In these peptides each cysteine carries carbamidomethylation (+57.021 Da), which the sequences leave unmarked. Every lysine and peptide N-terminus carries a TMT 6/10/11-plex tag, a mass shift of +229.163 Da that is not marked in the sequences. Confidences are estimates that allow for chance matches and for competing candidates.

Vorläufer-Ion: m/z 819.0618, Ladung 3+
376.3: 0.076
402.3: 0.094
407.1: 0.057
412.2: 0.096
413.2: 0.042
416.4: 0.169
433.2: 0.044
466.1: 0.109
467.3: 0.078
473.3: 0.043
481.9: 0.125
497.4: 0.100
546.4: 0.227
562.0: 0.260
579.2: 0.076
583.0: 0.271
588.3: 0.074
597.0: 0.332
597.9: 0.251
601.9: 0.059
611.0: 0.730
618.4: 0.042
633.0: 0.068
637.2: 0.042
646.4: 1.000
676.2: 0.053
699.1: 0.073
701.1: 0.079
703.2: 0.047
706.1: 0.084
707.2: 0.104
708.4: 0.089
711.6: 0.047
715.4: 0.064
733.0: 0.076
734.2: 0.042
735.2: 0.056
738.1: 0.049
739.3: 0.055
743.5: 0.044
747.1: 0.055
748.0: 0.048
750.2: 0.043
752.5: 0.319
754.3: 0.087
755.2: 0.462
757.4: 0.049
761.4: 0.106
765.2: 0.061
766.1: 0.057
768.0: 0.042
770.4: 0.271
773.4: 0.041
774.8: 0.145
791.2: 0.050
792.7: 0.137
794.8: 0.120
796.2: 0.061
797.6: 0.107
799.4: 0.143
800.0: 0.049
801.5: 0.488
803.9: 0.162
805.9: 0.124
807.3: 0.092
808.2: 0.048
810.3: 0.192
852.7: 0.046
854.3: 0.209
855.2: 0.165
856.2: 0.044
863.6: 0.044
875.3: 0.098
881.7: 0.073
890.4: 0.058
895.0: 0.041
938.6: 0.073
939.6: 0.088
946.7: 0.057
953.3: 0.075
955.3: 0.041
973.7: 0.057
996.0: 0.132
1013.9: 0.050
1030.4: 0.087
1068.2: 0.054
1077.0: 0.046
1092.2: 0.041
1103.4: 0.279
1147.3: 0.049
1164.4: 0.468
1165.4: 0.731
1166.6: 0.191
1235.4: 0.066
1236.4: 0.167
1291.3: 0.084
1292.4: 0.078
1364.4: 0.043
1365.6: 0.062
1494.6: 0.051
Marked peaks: y3 +YQR = 466.1; y5 +QL = 707.2; y6 +F = 854.3; y9 +PNV = 1164.4; y9++ = 583.0; y10++ +A = 618.4; y14++ = 881.7; y16++ +PS = 973.7; y17++ +L = 1030.4; b5++ = 416.4; b6++ +M = 481.9; b7++ +E = 546.4; b8++ +E = 611.0; b9++ +A = 646.4; b12++ +PNV = 801.5; b13++ +F = 875.3; b16++ +QLY = 1077.0; y13-H2O++ = 803.9; b2-H3PO4 = 412.2; b7-H3PO4++ = 497.4; b8-H3PO4++ = 562.0; b11-H3PO4++ = 703.2; b15-H3PO4++ = 946.7; b17-H3PO4++ = 1092.2; b12-H2O++ or b12-NH3++ = 792.7
Candidate: S[+79.9663]LPSHMEEAPNVFQLYQR [moderate]; alternatively SLPS[+79.9663]HMEEAPNVFQLYQR [very weak]
Positional isomers that this scan does not fully resolve.
Observed mass: 2454.164 Da

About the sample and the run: The biological material was derived from Mus musculus. Experimental condition: strain: Collaborative Cross strains (mixed in multiplex); material: liver; treatment: fasted 6 hours; extract: Fe-NTA phosphopeptide enrichment; multiplexed samples: male and female mice of 58 Collaborative Cross strains plus pooled reference. The peptides result from digestion with trypsin. The peptide ions were fragmented by CID. Expect fragment mass errors of up to 0.5 m/z.